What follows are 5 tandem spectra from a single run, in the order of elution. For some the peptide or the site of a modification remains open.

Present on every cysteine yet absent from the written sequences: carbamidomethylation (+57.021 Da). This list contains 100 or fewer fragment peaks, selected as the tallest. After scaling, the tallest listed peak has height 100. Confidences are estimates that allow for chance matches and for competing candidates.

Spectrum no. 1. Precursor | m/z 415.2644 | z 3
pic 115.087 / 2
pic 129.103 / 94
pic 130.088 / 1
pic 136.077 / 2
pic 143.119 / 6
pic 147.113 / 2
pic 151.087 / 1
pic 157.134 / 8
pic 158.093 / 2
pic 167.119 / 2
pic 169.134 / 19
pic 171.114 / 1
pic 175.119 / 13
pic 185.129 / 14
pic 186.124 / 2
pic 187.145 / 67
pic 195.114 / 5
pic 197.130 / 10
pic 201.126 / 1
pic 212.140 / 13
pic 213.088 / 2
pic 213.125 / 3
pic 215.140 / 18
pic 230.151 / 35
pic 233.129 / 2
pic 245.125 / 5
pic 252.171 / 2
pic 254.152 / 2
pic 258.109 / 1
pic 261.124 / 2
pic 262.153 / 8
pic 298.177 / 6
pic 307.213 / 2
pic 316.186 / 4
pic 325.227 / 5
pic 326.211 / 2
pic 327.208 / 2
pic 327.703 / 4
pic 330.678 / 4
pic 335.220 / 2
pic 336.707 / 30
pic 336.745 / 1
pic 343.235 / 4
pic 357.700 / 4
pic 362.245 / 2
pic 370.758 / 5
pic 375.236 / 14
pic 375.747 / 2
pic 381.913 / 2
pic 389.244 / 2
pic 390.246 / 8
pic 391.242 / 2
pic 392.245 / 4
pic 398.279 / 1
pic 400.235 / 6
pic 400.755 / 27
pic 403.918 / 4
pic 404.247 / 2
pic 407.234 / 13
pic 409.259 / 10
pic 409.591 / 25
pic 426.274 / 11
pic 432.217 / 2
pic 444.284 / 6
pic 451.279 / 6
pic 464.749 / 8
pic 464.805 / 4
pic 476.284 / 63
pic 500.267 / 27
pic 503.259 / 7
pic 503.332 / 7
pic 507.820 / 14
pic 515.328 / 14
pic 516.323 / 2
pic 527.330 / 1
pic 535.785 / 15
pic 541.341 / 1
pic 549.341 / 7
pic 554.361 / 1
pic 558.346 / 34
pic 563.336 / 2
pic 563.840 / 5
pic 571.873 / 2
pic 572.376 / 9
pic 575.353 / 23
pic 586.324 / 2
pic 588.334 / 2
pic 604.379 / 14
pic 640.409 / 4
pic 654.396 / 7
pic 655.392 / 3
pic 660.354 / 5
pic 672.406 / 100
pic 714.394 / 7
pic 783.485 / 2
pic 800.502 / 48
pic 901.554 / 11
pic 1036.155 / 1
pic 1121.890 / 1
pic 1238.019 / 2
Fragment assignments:
| m/z | ion |
|---|---|
| 175.119 | y(1) +R |
| 262.153 | y(2) +S |
| 375.236 | y(3) +L |
| 476.284 | y(4) +T |
| 575.353 | y(5) +V |
| 672.406 | y(6) +P |
| 336.707 | y(6)^2+ |
| 800.502 | y(7) +K |
| 400.755 | y(7)^2+ |
| 901.554 | y(8) +T |
| 451.279 | y(8)^2+ |
| 507.820 | y(9)^2+ +L |
| 558.346 | y(10)^2+ +T |
| 230.151 | b(2) +KT |
| 343.235 | b(3) +L |
| 444.284 | b(4) +T |
| 572.376 | b(5) +K |
| 335.220 | b(6)^2+ +P |
| 158.093 | y(1)-NH3 |
| 245.125 | y(2)-NH3 |
| 654.396 | y(6)-H2O |
| 327.703 | y(6)-H2O^2+ |
| 392.245 | y(7)-NH3^2+ |
| 549.341 | y(10)-H2O^2+ |
| 212.140 | b(2)-H2O |
| 213.125 | b(2)-NH3 |
| 325.227 | b(3)-H2O |
| 326.211 | b(3)-NH3 |
| 426.274 | b(4)-H2O |
| 375.747 | b(7)-H2O^2+ |
| 409.259 | parent-H2O^3+ |
| 409.591 | parent-NH3^3+ |
| 169.134 | int. PV-CO |
| 187.145 | int. TL-CO |
| 197.130 | int. PV |
| 201.126 | int. VT |
| 215.140 | int. TL |
| 298.177 | int. PVT |
| 316.186 | int. TLT |
Candidate: KTLTKPVTLSR (confidence 99%)
Mass error: +4.3 ppm
Cleavages seen: 10 of 10

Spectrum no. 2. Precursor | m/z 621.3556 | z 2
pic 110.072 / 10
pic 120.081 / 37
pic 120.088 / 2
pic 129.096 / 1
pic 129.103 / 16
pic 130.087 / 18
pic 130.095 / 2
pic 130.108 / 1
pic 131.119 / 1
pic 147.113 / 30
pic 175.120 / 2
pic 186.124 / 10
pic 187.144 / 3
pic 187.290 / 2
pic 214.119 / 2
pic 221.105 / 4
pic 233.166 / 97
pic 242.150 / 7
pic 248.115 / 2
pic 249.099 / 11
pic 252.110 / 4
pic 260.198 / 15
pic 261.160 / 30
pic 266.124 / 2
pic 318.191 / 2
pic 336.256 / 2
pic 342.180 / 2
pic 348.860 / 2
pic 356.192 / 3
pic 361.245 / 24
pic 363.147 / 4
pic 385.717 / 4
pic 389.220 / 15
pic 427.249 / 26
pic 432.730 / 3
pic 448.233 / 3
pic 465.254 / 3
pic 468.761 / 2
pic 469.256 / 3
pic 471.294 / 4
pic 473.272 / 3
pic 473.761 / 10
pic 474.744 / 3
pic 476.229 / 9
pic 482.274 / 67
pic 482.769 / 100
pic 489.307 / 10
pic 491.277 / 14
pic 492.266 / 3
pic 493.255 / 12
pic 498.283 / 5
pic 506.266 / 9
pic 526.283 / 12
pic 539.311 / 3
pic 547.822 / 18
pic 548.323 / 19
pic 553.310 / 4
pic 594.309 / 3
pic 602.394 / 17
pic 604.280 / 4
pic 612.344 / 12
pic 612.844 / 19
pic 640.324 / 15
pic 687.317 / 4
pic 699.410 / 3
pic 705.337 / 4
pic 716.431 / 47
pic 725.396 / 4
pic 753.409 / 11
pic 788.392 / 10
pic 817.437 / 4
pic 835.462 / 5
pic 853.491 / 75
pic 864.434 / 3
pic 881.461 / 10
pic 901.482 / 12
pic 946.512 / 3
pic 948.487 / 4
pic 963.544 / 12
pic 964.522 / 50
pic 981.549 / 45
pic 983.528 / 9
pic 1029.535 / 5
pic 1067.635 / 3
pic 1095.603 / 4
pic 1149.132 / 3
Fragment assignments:
| m/z | ion |
|---|---|
| 147.113 | y(1) +K |
| 260.198 | y(2) +L |
| 361.245 | y(3) +T |
| 489.307 | y(4) +Q |
| 602.394 | y(5) +L |
| 716.431 | y(6) +N |
| 853.491 | y(7) +H |
| 427.249 | y(7)^2+ |
| 981.549 | y(8) +Q |
| 491.277 | y(8)^2+ |
| 547.822 | y(9)^2+ +I |
| 261.160 | b(2) +FI |
| 389.220 | b(3) +Q |
| 526.283 | b(4) +H |
| 640.324 | b(5) +N |
| 753.409 | b(6) +L |
| 881.461 | b(7) +Q |
| 1095.603 | b(9) +TL |
| 129.103 | y(1)-H2O |
| 130.087 | y(1)-NH3 |
| 471.294 | y(4)-H2O |
| 699.410 | y(6)-NH3 |
| 963.544 | y(8)-H2O |
| 964.522 | y(8)-NH3 |
| 482.274 | y(8)-H2O^2+ |
| 482.769 | y(8)-NH3^2+ |
| 539.311 | y(9)-NH3^2+ |
| 864.434 | b(7)-NH3 |
| 432.730 | b(7)-NH3^2+ |
| 233.166 | a(2) |
| 498.283 | a(4) |
| 612.344 | parent-H2O^2+ |
| 612.844 | parent-NH3^2+ |
| 242.150 | int. IQ |
| 252.110 | int. HN |
| 266.124 | int. QH |
| 356.192 | int. NLQ |
| 493.255 | int. IQHN |
| 110.072 | Imm-H |
| 120.081 | Imm-F |
| 130.108 | y(1)-H2O isotope |
| 548.323 | y(9)^2+ isotope |
Candidate: FIQHNLQTLK (confidence 99%)
Mass error: +3.1 ppm
Cleavages seen: 9 of 9

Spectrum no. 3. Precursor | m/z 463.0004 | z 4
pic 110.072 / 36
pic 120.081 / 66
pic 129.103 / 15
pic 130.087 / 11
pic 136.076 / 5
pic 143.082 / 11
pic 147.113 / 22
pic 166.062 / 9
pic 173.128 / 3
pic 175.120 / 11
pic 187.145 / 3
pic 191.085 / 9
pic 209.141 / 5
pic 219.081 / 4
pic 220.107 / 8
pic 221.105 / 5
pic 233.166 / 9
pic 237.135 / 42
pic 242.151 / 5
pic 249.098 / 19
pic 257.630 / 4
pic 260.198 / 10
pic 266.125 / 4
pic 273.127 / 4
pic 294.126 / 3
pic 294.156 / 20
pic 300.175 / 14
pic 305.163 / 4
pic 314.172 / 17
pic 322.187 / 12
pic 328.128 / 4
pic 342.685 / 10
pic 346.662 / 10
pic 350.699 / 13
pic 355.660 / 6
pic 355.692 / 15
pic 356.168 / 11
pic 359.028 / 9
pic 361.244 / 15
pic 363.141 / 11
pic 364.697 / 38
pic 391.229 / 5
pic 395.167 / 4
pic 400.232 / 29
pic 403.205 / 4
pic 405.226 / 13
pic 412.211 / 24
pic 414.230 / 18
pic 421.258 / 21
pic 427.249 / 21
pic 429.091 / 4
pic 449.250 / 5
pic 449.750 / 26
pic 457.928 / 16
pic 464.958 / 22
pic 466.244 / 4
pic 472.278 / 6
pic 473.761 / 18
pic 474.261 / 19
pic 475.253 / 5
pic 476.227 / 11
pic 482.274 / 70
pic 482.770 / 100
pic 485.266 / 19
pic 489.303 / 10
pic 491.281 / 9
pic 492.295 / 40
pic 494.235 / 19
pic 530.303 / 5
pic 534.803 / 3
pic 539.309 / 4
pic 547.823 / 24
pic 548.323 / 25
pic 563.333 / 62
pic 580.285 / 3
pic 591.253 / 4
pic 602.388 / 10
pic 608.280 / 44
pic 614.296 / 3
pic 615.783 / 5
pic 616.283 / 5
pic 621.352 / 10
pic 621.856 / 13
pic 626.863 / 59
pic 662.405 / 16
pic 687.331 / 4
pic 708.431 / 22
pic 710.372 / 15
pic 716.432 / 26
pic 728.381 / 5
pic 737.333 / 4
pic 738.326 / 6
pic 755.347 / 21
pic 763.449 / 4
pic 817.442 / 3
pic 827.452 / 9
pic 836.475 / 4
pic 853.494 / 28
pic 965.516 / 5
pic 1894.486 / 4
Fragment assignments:
| m/z | ion |
|---|---|
| 147.113 | y(1) +K |
| 260.198 | y(2) +L |
| 361.244 | y(3) +T |
| 489.303 | y(4) +Q |
| 602.388 | y(5) +L |
| 716.432 | y(6) +N |
| 853.494 | y(7) +H |
| 427.249 | y(7)^2+ |
| 491.281 | y(8)^2+ +Q |
| 547.823 | y(9)^2+ +I |
| 621.352 | y(10)^2+ +F |
| 237.135 | b(2) +VH |
| 294.156 | b(3) +G |
| 494.235 | b(5) +AE |
| 608.280 | b(6) +N |
| 755.347 | b(7) +F |
| 129.103 | y(1)-H2O |
| 130.087 | y(1)-NH3 |
| 472.278 | y(4)-NH3 |
| 482.274 | y(8)-H2O^2+ |
| 482.770 | y(8)-NH3^2+ |
| 539.309 | y(9)-NH3^2+ |
| 476.227 | b(5)-H2O |
| 591.253 | b(6)-NH3 |
| 737.333 | b(7)-H2O |
| 738.326 | b(7)-NH3 |
| 615.783 | b(11)-NH3^2+ |
| 209.141 | a(2) |
| 466.244 | a(5) |
| 580.285 | a(6) |
| 242.151 | int. IQ |
| 266.125 | int. QH |
| 395.167 | int. HGAE |
| 110.072 | Imm-H |
| 120.081 | Imm-F |
| 548.323 | y(9)^2+ isotope |
| 616.283 | b(11)-NH3^2+ isotope |
| 621.856 | y(10)^2+ isotope |
Candidate: VHGAENFIQHNLQTLK (confidence 99%)
Mass error: +4.5 ppm
Cleavages seen: 13 of 15

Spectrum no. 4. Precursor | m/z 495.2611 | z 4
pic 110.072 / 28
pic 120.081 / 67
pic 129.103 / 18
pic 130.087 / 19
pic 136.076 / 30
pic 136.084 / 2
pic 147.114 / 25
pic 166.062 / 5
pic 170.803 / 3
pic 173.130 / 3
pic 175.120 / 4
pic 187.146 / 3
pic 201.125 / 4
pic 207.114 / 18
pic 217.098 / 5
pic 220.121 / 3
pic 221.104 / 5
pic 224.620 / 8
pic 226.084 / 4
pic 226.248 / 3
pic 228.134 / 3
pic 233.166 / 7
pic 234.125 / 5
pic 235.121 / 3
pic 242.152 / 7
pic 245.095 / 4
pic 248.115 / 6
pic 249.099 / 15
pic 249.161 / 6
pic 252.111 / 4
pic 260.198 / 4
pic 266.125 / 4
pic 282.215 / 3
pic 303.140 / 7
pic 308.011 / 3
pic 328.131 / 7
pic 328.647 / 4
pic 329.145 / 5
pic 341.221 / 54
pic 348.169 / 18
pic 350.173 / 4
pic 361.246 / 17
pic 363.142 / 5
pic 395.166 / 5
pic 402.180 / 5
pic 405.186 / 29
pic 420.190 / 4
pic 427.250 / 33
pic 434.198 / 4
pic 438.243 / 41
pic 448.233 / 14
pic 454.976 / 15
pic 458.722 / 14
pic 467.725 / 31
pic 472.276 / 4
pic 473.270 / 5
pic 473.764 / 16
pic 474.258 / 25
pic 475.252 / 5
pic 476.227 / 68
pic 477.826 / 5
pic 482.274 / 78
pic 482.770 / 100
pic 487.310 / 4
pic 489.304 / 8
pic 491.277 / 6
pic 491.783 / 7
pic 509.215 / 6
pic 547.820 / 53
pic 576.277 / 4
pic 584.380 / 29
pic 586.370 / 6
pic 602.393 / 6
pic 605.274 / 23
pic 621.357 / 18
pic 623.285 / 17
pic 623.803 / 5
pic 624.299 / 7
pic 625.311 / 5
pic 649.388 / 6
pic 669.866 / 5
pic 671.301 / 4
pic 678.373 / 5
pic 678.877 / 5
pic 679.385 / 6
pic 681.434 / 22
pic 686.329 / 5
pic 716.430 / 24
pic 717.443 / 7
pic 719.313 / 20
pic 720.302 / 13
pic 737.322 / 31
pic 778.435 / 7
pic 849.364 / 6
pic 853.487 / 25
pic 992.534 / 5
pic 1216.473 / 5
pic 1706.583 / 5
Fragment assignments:
| m/z | ion |
|---|---|
| 147.114 | y(1) +K |
| 260.198 | y(2) +L |
| 361.246 | y(3) +T |
| 489.304 | y(4) +Q |
| 602.393 | y(5) +L |
| 716.430 | y(6) +N |
| 853.487 | y(7) +H |
| 427.250 | y(7)^2+ |
| 491.277 | y(8)^2+ +Q |
| 547.820 | y(9)^2+ +I |
| 621.357 | y(10)^2+ +F |
| 678.373 | y(11)^2+ +N |
| 623.285 | b(6) |
| 737.322 | b(7) +N |
| 129.103 | y(1)-H2O |
| 130.087 | y(1)-NH3 |
| 472.276 | y(4)-NH3 |
| 584.380 | y(5)-H2O |
| 482.274 | y(8)-H2O^2+ |
| 482.770 | y(8)-NH3^2+ |
| 669.866 | y(11)-NH3^2+ |
| 348.169 | b(3)-H2O |
| 405.186 | b(4)-H2O |
| 476.227 | b(5)-H2O |
| 605.274 | b(6)-H2O |
| 303.140 | b(6)-H2O^2+ |
| 719.313 | b(7)-H2O |
| 720.302 | b(7)-NH3 |
| 201.125 | a(2) |
| 228.134 | int. NL |
| 242.152 | int. IQ |
| 252.111 | int. HN |
| 266.125 | int. QH |
| 395.166 | int. HGAE |
| 110.072 | Imm-H |
| 120.081 | Imm-F |
| 491.783 | y(8)^2+ isotope |
| 678.877 | y(11)^2+ isotope |
| 679.385 | y(11)^2+ 2nd isotope |
Candidate: EVHGAENFIQHNLQTLK (confidence 99%)
Mass error: +4.3 ppm
Cleavages seen: 11 of 16

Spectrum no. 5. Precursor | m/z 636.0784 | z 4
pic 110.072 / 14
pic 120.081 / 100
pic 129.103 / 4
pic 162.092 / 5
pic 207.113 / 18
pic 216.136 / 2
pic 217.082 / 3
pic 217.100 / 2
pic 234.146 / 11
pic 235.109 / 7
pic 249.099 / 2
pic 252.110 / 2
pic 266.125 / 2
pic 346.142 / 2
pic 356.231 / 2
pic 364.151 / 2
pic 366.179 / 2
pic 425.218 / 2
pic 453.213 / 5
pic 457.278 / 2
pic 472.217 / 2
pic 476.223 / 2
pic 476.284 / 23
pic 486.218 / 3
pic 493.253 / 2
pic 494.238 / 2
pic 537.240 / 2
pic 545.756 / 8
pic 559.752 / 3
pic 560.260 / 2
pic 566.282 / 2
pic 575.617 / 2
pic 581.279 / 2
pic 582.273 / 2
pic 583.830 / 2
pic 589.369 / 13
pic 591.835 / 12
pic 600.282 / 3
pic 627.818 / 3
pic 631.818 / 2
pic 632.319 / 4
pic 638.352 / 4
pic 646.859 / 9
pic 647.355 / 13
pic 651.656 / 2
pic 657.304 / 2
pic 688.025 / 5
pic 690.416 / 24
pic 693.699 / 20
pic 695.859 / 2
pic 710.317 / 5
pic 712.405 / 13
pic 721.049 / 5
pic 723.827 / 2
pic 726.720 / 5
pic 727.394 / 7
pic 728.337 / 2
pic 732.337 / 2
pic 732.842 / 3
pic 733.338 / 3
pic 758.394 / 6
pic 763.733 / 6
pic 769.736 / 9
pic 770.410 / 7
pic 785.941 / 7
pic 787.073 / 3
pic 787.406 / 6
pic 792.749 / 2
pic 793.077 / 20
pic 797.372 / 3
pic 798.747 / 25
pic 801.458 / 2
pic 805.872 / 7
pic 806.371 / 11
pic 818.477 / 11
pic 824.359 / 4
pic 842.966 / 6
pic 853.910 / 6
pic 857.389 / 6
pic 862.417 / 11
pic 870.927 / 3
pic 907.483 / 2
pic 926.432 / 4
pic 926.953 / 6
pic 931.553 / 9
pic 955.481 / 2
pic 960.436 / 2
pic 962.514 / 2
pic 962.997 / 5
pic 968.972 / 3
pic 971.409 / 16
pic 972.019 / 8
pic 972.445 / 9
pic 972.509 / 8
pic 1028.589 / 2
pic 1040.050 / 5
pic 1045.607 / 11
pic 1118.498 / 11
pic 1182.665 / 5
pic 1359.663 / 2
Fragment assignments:
| m/z | ion |
|---|---|
| 1045.607 | y(9) |
| 1182.665 | y(10) +H |
| 591.835 | y(10)^2+ |
| 712.405 | y(12)^2+ +IQ |
| 785.941 | y(13)^2+ +F |
| 842.966 | y(14)^2+ +N |
| 907.483 | y(15)^2+ +E |
| 1040.050 | y(18)^2+ +HGA |
| 693.699 | y(18)^3+ |
| 726.720 | y(19)^3+ +V |
| 769.736 | y(20)^3+ +E |
| 798.747 | y(21)^3+ +S |
| 235.109 | b(2) +FS |
| 364.151 | b(3) +E |
| 600.282 | b(5) +VH |
| 657.304 | b(6) +G |
| 728.337 | b(7) +A |
| 857.389 | b(8) +E |
| 971.409 | b(9) +N |
| 486.218 | b(9)^2+ |
| 1118.498 | b(10) +F |
| 559.752 | b(10)^2+ |
| 805.872 | b(14)^2+ |
| 862.417 | b(15)^2+ +L |
| 801.458 | y(7)-NH3 |
| 1028.589 | y(9)-NH3 |
| 646.859 | y(11)-H2O^2+ |
| 647.355 | y(11)-NH3^2+ |
| 962.514 | y(17)-H2O^2+ |
| 962.997 | y(17)-NH3^2+ |
| 217.100 | b(2)-H2O |
| 346.142 | b(3)-H2O |
| 582.273 | b(5)-H2O |
| 710.317 | b(7)-H2O |
| 797.372 | b(14)-NH3^2+ |
| 853.910 | b(15)-NH3^2+ |
| 207.113 | a(2) |
| 631.818 | parent-NH3^4+ |
| 216.136 | int. KS |
| 217.082 | int. SE |
| 252.110 | int. HN |
| 266.125 | int. QH |
| 493.253 | int. IQHN |
| 110.072 | Imm-H |
| 120.081 | Imm-F |
| 806.371 | b(14)^2+ isotope |
Candidate: FSEVHGAENFIQHNLQ[Deamidated]TLKSKI (confidence 65%); alternatively FSEVHGAENFIQHN[Deamidated]LQTLKSKI (confidence 25%)
Localization is not certain.

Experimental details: Species: Homo sapiens. Fragmented using HCD.